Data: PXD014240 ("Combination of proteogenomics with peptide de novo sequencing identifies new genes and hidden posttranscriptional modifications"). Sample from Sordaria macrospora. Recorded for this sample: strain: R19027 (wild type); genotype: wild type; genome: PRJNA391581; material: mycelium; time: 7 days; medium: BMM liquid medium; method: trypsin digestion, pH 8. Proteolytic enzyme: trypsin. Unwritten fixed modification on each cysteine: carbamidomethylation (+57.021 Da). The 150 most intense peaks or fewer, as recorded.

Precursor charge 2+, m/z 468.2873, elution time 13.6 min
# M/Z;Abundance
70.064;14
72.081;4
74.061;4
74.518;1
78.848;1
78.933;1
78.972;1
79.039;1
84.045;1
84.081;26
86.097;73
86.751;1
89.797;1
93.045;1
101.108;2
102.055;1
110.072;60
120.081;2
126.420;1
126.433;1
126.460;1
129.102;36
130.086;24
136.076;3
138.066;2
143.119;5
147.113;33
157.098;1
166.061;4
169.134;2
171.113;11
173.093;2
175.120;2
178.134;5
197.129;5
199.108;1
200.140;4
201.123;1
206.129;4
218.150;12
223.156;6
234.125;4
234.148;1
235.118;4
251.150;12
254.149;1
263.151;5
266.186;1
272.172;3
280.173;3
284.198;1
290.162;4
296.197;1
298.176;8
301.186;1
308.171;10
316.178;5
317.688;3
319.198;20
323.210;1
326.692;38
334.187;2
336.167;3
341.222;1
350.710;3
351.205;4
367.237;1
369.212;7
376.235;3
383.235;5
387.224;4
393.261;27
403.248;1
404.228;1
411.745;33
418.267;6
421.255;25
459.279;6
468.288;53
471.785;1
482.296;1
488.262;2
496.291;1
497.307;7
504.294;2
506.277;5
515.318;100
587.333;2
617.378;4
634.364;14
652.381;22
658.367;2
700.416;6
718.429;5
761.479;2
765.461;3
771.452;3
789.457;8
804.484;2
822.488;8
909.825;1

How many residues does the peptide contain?
9 residues long.

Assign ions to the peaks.
147.113  y1 +K
218.150  y2 +A
319.198  y3 +T
418.267  y4 +V
515.318  y5 +P
652.381  y6 +H
326.692  y6^2
765.461  y7 +L
383.235  y7^2
822.488  y8 +G
411.745  y8^2
171.113  b2 +LG
284.198  b3 +L
421.255  b4 +H
617.378  b6 +PV
718.429  b7 +T
789.457  b8 +A
129.102  y1-H2O
130.086  y1-NH3
200.140  y2-H2O
201.123  y2-NH3
301.186  y3-H2O
497.307  y5-H2O
634.364  y6-H2O
317.688  y6-H2O^2
266.186  b3-H2O
403.248  b4-H2O
700.416  b7-H2O
350.710  b7-H2O^2
771.452  b8-H2O
143.119  a2
393.261  a4
459.279  precursor-H2O^2
468.288  precursor^2
169.134  int. PV-CO
173.093  int. TA
197.129  int. PV
223.156  int. LH-CO
235.118  int. HP
251.150  int. LH
298.176  int. PVT
308.171  int. GLH
334.187  int. HPV
369.212  int. PVTA
70.064  P immonium
72.081  V immonium
74.061  T immonium
84.081  K-NH3 immonium
86.097  L/I immonium
101.108  K immonium
110.072  H immonium

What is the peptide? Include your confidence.
LGLHPVTAK
Est. probability: 99%

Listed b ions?
b2, b3, b4, b6, b7 and b8.

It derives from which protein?
TauD/TfdA-like domain-containing protein (SMACR_05138, A0A8S8ZUR4), residues 252 to 260.

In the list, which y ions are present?
y1, y2, y3, y4, y5, y6, y7 and y8.